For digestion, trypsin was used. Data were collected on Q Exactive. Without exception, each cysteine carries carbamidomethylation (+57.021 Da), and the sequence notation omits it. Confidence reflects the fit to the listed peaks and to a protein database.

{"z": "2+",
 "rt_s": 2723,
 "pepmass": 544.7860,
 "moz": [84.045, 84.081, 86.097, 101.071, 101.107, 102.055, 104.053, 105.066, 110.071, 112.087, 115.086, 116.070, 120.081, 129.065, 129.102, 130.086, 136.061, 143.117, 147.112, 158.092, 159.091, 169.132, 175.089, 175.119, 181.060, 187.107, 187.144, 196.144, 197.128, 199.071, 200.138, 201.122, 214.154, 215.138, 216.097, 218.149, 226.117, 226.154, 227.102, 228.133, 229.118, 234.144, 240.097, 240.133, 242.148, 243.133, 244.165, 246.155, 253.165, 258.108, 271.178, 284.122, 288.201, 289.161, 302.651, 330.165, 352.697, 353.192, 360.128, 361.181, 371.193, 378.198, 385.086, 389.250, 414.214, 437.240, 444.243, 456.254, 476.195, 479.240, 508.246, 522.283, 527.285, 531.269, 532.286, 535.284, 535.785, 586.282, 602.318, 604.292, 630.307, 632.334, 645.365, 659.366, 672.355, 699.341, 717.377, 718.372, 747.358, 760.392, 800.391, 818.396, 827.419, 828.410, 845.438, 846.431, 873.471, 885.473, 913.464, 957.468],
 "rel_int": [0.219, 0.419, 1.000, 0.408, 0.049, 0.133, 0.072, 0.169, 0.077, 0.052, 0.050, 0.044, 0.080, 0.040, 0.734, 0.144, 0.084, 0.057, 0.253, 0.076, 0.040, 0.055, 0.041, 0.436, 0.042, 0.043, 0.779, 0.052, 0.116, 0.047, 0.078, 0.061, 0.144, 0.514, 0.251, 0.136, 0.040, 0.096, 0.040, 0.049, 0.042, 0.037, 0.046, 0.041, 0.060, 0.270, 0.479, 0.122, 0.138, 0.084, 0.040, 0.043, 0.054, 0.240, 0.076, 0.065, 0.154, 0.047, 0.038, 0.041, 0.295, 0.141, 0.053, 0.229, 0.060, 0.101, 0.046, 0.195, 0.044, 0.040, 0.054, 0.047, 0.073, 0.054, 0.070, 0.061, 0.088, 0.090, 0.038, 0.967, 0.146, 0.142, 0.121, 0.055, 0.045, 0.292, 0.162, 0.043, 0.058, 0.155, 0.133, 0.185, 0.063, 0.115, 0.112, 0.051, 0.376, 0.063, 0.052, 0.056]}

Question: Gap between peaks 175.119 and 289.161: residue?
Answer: A residue mass of 114.043, that of asparagine (N), matches the observed gap of 114.042.

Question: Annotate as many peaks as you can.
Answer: {"175.119": "y1", "289.161": "y2", "532.286": "y4", "645.365": "y5", "760.392": "y6", "873.471": "y7", "437.240": "y7^2", "216.097": "b2", "158.092": "y1-17", "199.071": "b2-17", "535.785": "precursor-18^2", "84.045": "imm(Q-17)", "84.081": "imm(K-17)", "86.097": "imm(L/I)", "101.071": "imm(Q)", "101.107": "imm(K)", "112.087": "imm(R-17)"}

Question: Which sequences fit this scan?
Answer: SQLDLKDNR (confidence 0.90); alternatively LEQIPEGSSK as its M+1 isotope (confidence 0.10)
Probably co-isolated: IRADQDTIR, 2+, precursor 544.30. Ions: y2 288.201, y3 389.250, b4 456.254, y5 632.334, b6 699.341, y6 747.358, b7 800.391, y7 818.396